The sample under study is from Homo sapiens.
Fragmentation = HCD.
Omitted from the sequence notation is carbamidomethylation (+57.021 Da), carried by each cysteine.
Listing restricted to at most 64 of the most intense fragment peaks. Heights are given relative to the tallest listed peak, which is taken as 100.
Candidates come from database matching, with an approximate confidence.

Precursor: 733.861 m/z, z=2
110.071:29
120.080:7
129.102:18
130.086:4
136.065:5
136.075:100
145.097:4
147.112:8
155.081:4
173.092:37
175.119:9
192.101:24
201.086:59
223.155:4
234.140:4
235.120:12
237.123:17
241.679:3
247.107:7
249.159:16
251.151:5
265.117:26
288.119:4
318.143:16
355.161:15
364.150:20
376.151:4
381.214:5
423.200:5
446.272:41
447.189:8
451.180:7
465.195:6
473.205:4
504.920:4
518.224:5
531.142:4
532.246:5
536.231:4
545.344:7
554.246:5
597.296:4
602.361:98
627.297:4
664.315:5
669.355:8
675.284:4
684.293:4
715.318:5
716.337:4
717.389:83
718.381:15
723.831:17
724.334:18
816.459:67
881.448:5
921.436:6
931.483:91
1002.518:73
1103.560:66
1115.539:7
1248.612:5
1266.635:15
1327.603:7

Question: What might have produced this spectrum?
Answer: {"AEYTADVDGVGTLR": 0.99}

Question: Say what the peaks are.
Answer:
175.12: y1
446.27: y4
545.34: y5
602.36: y6
717.39: y7
816.46: y8
931.48: y9
1002.52: y10
1103.56: y11
1266.64: y12
201.09: b2
364.15: b3
465.20: b4
536.23: b5
1248.61: y12-18
447.19: b4-18
518.22: b5-18
173.09: a2
237.12: int YT-28
247.11: int YT-18
265.12: int YT
288.12: int TAD
451.18: int YTAD
136.08: immonium Y

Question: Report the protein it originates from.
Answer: GDP-mannose 4,6 dehydratase (GMDS, O60547), residues 121 to 134.

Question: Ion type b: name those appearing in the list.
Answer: b2, b3, b4 and b5.

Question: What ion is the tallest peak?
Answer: Assignment for m/z 136.075: immonium Y, i.e. the immonium ion of tyrosine.

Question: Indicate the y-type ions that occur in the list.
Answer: y1, y4, y5, y6, y7, y8, y9, y10, y11 and y12.